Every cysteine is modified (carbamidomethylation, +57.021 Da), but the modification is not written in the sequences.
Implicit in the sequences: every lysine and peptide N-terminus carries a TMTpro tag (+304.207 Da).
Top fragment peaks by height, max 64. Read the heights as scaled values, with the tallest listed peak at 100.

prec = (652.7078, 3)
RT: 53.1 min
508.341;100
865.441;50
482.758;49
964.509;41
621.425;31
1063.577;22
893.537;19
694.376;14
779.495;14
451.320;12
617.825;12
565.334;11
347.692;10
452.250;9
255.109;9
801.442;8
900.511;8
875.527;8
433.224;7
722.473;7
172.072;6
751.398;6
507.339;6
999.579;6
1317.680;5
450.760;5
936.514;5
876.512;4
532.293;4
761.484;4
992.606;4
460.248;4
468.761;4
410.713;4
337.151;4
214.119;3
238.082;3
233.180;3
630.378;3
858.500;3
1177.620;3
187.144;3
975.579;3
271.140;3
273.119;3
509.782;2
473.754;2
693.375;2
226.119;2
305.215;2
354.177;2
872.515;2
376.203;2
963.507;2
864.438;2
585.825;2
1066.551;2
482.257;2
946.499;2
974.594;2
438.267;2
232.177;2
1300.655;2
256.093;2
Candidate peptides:
1. M[+15.9949]LEGNVVNGTIGK (99%)
Modifications: oxidation on M1
Theoretical neutral mass: 1955.1007 Da
Mass error: +0.4 ppm
Intensity explained: 74%
Neutral mass: 1955.102 Da
Peptide ends: one end was not made by the enzyme
Order taken from the database: none
Labelled peaks: 172.072 internal-GN, 214.119 internal-NV, 255.109 internal-NGT-18, 271.140 internal-GNV, 273.119 internal-NGT, 305.215 intact tag, 438.267 y6-18^2, 451.320 y1, 452.250 b1, 508.341 y2, 565.334 b2, 621.425 y3, 630.378 b3-64, 694.376 b3, 722.473 y4, 751.398 b4, 761.484 y5-18, 779.495 y5, 801.442 b5-64, 865.441 b5, 875.527 y6-18, 876.512 y6-17, 893.537 y6, 900.511 b6-64, 936.514 a6, 946.499 b6-18, 964.509 b6, 974.594 y7-18, 975.579 y7-17, 992.606 y7, 999.579 b7-64, 1063.577 b7, 1177.620 b8, 1317.680 b10-18

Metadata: Sample species: Mus musculus. Sample details: extract: streptavidin-enriched biotinylated proteins; fraction: fraction 8. Proteolysis was carried out with trypsin. These are HCD spectra.